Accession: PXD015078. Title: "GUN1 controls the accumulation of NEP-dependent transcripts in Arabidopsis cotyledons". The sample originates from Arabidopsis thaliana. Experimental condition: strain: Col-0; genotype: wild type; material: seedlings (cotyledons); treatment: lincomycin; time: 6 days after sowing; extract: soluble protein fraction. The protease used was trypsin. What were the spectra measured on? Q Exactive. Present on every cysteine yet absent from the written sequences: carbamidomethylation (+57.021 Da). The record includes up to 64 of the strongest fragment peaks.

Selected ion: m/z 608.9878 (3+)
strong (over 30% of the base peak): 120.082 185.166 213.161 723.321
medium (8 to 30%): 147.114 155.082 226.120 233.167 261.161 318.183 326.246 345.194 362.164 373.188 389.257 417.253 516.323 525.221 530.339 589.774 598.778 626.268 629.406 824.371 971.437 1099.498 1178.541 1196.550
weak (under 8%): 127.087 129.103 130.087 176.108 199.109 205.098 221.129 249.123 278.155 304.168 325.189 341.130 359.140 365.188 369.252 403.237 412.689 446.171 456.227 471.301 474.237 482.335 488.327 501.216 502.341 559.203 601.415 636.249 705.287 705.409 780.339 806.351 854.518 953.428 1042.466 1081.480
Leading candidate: VILFGVPGAFTPTCSMK
Assignment confidence: high
Share of listed intensity explained: 87%
Cleavages seen: 13 of 16
Measured neutral mass: 1823.942 Da
Fragment ions: 120.082: immonium F, 127.087: internal PG-CO, 129.103: y1-H2O+, 130.087: y1-NH3+, 147.114: y1+, 155.082: internal PG, 185.166: a2+, 199.109: internal TP, 205.098: internal FG, 213.161: b2+, 221.129: internal FT-CO, 226.120: internal PGA, 233.167: internal LF-CO, 249.123: internal FT, 261.161: internal LF, 278.155: y2+, 304.168: internal FGV, 318.183: internal LFG, 325.189: internal VPGA, 326.246: b3+, 341.130: internal PTC-H2O, 359.140: internal PTC, 362.164: y6++, 365.188: y3+, 373.188: internal PGAF, 412.689: y7++, 417.253: internal LFGV, 446.171: internal PTCS, 474.237: internal PGAFT, 502.341: a5+, 525.221: y4+, 530.339: b5+, 589.774: y11-H2O++, 598.778: y11++, 601.415: a6+, 626.268: y5+, 629.406: b6+, 723.321: y6+, 806.351: y7-H2O+, 824.371: y7+, 854.518: b9+, 953.428: y8-H2O+, 971.437: y8+, 1081.480: y10-H2O+, 1099.498: y10+, 1178.541: y11-H2O+, 1196.550: y11+